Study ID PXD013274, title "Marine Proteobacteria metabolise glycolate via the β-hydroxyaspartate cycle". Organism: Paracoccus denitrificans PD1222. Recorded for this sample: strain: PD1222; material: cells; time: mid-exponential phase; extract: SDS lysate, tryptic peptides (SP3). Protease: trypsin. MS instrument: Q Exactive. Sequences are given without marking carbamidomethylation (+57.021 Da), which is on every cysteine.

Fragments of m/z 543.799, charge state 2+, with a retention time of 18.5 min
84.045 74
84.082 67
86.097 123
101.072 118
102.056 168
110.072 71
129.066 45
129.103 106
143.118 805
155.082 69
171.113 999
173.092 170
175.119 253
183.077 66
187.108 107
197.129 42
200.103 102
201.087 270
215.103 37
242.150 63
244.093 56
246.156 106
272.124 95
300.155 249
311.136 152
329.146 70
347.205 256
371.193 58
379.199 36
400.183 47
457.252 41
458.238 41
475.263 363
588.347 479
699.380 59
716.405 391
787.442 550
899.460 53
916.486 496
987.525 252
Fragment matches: 84.045 -> imm(E-H2O), 86.097 -> imm(L/I), 101.072 -> imm(Q), 102.056 -> imm(E), 143.118 -> a2, 155.082 -> internal-TA-H2O, 171.113 -> b2, 173.092 -> internal-TA, 175.119 -> y1, 183.077 -> internal-AE-H2O, 200.103 -> internal-AQ, 201.087 -> internal-AE, 242.150 -> internal-QL, 246.156 -> y2, 272.124 -> internal-AEA, 300.155 -> b3, 311.136 -> internal-EAQ-H2O, 329.146 -> internal-EAQ, 347.205 -> y3, 371.193 -> b4, 400.183 -> internal-AEAQ, 457.252 -> y4-H2O, 458.238 -> y4-NH3, 475.263 -> y4, 588.347 -> y5, 699.380 -> y6-NH3, 716.405 -> y6, 787.442 -> y7, 899.460 -> y8-NH3, 916.486 -> y8, 987.525 -> y9
Top hit: VAEAQLQTAR
Posterior probability: 0.99
PTMs: none
Calculated mass: 1085.5829 Da
Explained intensity: 93%
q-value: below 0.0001
Protein: Efflux transporter, RND family, MFP subunit (Pden_1780, A1B2Y3)
Observed mass: 1085.583 Da